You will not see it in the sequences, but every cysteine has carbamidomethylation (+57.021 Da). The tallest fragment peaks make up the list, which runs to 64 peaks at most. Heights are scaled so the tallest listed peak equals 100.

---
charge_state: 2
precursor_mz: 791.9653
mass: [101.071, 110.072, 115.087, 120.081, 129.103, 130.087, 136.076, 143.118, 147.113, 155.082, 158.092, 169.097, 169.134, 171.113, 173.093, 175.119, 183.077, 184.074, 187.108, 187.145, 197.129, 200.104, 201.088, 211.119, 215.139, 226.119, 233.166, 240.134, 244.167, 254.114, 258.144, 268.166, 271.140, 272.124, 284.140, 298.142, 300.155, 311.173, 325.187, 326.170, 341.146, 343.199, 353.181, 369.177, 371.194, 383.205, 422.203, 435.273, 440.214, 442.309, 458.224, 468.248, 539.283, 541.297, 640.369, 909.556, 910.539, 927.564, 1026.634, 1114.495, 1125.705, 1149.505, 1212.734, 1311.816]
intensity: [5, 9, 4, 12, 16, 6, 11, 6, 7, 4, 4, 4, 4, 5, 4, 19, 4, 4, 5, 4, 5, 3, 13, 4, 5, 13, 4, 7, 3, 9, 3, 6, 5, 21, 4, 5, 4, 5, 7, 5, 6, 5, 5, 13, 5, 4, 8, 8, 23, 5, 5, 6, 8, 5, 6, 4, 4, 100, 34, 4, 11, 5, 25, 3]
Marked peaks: 143.118 internal AV-CO, 158.092 y1-NH3+, 169.097 internal VS-H2O, 169.134 internal VP-CO, 171.113 internal AV, 173.093 a2+, 175.119 y1+, 183.077 b2-H2O+, 187.108 internal VS, 197.129 internal VP, 201.088 b2+, 240.134 internal AVS-H2O, 254.114 b3-H2O+, 258.144 internal AVS, 272.124 b3+, 343.199 a4+, 353.181 b4-H2O+, 371.194 b4+, 440.214 b5-H2O+, 458.224 b5+, 539.283 b6-H2O+, 541.297 internal PTASAL, 909.556 y9-H2O+, 910.539 y9-NH3+, 927.564 y9+, 1026.634 y10+, 1125.705 y11+, 1212.734 y12+, 1311.816 y13+
Top candidate: Q[Deamidated]AAVSVVPTASALVIR (high, 90%)
Calculated mass: 1581.9090 Da | Mass error: +4.4 ppm | Explained intensity: 62% | Bonds covered: 7 of 15 | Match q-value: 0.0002 | Protein match: Large ribosomal subunit protein uL11 (rpl-12, Q9C285) | Position in protein: 68-83 | Stretches of unproven order: Q1-A2, P8-I15

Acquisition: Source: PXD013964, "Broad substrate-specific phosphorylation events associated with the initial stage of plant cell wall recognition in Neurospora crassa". The analysed material came from Neurospora crassa. Sample details: strain: FGSC 2489; genotype: wild type; medium: Vogel's salts, pre-grown on 2% sucrose; treatment: D-galacturonic acid + L-rhamnose; dose: 1 mM each; time: 2 minute. Enzyme used for proteolysis: trypsin. These spectra were measured on Q Exactive.